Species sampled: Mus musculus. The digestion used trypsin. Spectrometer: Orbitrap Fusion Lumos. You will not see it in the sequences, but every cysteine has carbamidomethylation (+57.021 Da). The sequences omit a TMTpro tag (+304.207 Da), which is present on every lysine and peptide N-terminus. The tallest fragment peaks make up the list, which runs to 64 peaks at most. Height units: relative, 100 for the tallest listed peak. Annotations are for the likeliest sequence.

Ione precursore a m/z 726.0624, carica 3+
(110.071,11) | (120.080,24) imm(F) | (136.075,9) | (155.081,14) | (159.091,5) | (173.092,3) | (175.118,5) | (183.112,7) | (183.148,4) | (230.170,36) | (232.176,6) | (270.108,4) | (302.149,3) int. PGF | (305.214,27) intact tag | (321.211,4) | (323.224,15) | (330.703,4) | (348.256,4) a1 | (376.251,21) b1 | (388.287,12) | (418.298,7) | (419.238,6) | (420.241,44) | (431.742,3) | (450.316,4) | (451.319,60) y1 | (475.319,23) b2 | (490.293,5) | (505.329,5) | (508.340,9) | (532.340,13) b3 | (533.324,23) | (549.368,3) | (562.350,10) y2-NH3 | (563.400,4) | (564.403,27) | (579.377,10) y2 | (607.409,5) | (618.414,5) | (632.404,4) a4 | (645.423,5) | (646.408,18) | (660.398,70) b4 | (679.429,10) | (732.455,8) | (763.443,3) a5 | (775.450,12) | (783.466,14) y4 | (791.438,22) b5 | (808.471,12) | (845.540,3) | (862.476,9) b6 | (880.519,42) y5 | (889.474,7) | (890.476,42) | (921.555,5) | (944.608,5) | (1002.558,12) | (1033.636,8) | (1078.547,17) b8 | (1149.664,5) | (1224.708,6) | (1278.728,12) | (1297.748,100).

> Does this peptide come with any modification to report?
No, there is none to report.

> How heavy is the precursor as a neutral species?
The expression (m/z − 1.00728) × 3 evaluates to 2175.165 Da.

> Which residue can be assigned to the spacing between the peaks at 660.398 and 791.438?
Taking the difference yields 131.040, in agreement with methionine (M), residue mass 131.040.

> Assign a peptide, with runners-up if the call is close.
AVGQMATDFAPGFQK
Probability correct: 99%
Competing matches: none close

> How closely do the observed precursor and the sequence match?
The m/z should be 726.0621 in theory, so the error is +0.5 ppm.